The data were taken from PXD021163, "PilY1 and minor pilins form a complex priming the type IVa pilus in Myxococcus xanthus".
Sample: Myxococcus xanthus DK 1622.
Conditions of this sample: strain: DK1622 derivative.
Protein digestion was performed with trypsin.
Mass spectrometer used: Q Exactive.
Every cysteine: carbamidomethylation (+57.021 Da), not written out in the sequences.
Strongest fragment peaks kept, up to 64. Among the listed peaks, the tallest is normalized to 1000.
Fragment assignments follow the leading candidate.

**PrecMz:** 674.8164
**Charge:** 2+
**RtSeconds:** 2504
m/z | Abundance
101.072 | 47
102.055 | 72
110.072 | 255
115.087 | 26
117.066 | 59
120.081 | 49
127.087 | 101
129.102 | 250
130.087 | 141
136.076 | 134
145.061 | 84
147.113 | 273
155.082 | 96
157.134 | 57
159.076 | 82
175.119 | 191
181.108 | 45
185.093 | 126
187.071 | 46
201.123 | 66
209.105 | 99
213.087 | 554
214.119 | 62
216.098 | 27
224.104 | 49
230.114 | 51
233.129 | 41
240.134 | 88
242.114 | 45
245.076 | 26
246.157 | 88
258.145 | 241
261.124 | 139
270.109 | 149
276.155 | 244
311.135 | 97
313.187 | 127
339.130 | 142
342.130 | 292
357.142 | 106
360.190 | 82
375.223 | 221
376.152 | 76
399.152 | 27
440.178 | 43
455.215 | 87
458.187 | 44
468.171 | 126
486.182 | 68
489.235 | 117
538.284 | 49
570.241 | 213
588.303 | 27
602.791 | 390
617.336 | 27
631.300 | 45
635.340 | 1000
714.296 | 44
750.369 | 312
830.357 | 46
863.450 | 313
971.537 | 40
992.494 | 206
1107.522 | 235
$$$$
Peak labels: 147.113 y1 +K; 276.155 y2 +E; 375.223 y3 +V; 538.284 y4 +Y; 635.340 y5 +P; 750.369 y6 +D; 863.450 y7 +L; 992.494 y8 +E; 1107.522 y9 +D; 602.791 y10++ +P; 631.300 y11++ +G; 145.061 b2 +SG; 242.114 b3 +P; 357.142 b4 +D; 486.182 b5 +E; 714.296 b7 +LD; 129.102 y1-H2O; 130.087 y1-NH3; 258.145 y2-H2O; 617.336 y5-H2O; 224.104 b3-H2O; 339.130 b4-H2O; 468.171 b5-H2O; 117.066 a2; 214.119 a3; 458.187 a5; 127.087 internal GP-CO; 155.082 internal GP; 185.093 internal PD-CO; 213.087 internal PD; 233.129 internal PY-CO; 245.076 internal DE; 261.124 internal PY; 270.109 internal GPD; 342.130 internal PDE; 360.190 internal PYV; 376.152 internal DPY; 399.152 internal GPDE; 455.215 internal PDEL; 489.235 internal LDPY; 570.241 internal PDELD; 102.055 imm E; 136.076 imm Y
Peptide: SGPDELDPYVEK, probability 99%
PTMs: none
Molecular formula: C59H89N13O23
Calculated mass: 1347.6194 Da
Taxon: Myxococcus xanthus
Neutral mass: 1347.618 Da
Order not fixed by the main ion series: none